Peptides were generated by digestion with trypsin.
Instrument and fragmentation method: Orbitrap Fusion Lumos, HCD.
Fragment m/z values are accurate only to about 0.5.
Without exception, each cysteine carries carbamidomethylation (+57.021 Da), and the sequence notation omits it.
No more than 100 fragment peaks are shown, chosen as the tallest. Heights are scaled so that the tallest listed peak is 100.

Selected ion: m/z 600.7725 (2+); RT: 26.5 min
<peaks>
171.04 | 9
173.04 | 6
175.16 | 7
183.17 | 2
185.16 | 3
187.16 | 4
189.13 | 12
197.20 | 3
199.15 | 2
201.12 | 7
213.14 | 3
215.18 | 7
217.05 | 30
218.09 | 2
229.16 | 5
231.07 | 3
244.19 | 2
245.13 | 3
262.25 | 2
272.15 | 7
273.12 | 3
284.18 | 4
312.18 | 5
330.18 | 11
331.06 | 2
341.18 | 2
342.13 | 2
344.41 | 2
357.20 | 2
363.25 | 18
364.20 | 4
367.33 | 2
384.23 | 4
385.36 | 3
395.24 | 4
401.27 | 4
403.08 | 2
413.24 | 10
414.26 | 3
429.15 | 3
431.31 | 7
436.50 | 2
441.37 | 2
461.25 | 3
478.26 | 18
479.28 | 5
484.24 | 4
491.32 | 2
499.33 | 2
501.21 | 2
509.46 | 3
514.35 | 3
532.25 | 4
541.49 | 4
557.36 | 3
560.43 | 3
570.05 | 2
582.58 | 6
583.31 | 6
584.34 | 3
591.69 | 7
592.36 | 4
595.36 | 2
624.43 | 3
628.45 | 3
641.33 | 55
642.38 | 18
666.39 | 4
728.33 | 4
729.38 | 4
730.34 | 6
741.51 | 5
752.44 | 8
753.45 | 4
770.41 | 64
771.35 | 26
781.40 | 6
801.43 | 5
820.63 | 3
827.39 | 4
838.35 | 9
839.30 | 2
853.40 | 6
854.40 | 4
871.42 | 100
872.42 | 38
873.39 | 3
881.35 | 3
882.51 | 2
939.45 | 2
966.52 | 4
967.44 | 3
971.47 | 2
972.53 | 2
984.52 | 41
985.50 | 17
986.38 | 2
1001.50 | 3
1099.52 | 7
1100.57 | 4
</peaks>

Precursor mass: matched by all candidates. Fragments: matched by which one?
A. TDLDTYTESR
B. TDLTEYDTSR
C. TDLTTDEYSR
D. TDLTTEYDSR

B - TDLTEYDTSR. The counts of b and y ions that match are 9 for A, 17 for B, 13 for C and 13 for D.

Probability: 99%
Matched peaks:
* 871.42 = y7
* 770.41 = y6
* 641.33 = y5
* 984.52 = y8
* 872.42 = y7 isotope
* 217.05 = b2
* 771.35 = y6 isotope
* 363.25 = y3
* 478.26 = y4
* 642.38 = y5 isotope
* 985.50 = y8 isotope
* 189.13 = a2
* 330.18 = b3
* 413.24 = b4-H2O
* 838.35 = b7
* 752.44 = y6-H2O
* 1099.52 = y9
* 175.16 = y1
* 431.31 = b4
* 853.40 = y7-H2O
* 479.28 = y4 isotope
* 312.18 = b3-H2O
* 966.52 = y8-H2O
* 1100.57 = y9 isotope
* 364.20 = y3 isotope
* 753.45 = y6-H2O isotope
* 414.26 = b4-H2O isotope
* 245.13 = y2-NH3
* 461.25 = y4-NH3
* 244.19 = y2-H2O
* 199.15 = b2-H2O
* 839.30 = b7 isotope
* 939.45 = b8
* 262.25 = y2